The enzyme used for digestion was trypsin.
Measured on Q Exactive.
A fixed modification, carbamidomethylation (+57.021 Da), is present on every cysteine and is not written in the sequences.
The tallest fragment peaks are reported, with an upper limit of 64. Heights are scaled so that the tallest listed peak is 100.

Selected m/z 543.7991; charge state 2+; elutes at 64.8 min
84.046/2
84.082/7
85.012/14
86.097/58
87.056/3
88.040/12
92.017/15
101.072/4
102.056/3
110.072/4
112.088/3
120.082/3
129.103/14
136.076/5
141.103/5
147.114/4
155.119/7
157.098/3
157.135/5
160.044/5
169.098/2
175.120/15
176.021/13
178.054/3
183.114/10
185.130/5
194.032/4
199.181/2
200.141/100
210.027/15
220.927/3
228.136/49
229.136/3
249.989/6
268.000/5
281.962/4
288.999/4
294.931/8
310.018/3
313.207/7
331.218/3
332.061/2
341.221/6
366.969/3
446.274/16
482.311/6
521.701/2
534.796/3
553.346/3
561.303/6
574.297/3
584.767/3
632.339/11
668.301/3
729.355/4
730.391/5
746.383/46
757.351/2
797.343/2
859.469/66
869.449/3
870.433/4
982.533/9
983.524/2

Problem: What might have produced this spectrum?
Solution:
#1 NIINADSIAR, firm

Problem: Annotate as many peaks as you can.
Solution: [(175.120, "y1"), (446.274, "y4"), (561.303, "y5"), (632.339, "y6"), (746.383, "y7"), (859.469, "y8"), (228.136, "b2"), (341.221, "b3"), (729.355, "y7-NH3"), (87.056, "a1"), (200.141, "a2"), (534.796, "parent-H2O²⁺"), (157.135, "internal-IA-CO"), (185.130, "internal-IA"), (86.097, "imm(L/I)"), (88.040, "imm(D)"), (112.088, "imm(R-NH3)")]

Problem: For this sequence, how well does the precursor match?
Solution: Calculation gives m/z 543.7987, hence an error of +0.7 ppm.

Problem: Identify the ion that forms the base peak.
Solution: The ion observed at m/z 200.141 is a2. It represents the first 2 residues (NI), charge 1+, minus CO.